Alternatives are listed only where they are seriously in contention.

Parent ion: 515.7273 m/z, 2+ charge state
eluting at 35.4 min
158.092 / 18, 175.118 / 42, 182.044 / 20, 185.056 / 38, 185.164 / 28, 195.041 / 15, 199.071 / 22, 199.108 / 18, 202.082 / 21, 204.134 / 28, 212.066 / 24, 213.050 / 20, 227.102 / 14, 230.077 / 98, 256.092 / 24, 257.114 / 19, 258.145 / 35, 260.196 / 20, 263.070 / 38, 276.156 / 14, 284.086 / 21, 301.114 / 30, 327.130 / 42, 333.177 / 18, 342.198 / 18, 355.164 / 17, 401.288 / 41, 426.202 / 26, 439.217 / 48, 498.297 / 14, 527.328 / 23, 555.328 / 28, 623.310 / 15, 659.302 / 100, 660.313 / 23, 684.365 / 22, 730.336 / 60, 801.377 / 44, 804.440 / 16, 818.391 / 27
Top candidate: DNAAGYYEK
How sure: 0.99
Mods: none; Molecular formula: C45H63N11O17; Theoretical neutral mass: 1029.4403 Da; Precursor mass error: -0.3 ppm; Share of listed intensity explained: 43%; Cleavages seen: 5 of 8; Protein match: Uncharacterized protein (aq_378, O66700); Position in protein: 289-297; Organism: Aquifex aeolicus; Residues the ladder does not order: D1-N2, G5-Y6, E8-K9
Assigned peaks:
659.302: y5
230.077: b2
730.336: y6
439.217: y3
801.377: y7
258.145: y2-H2O
301.114: b3
212.066: b2-H2O
202.082: a2
284.086: b3-NH3
213.050: b2-NH3
276.156: y2

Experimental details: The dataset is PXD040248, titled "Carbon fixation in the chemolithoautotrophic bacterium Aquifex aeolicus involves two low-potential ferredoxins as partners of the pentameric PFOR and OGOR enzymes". The sample under study is from Aquifex aeolicus. Sample details: strain: VF5; material: cells; medium: SME mineral medium with thiosulfate under H2/CO2; time: late exponential phase; extract: total protein extract (5% SDS), S-Trap digestion. Proteolysis was carried out with trypsin. For these measurements the instrument was Q Exactive and fragmentation was done by HCD.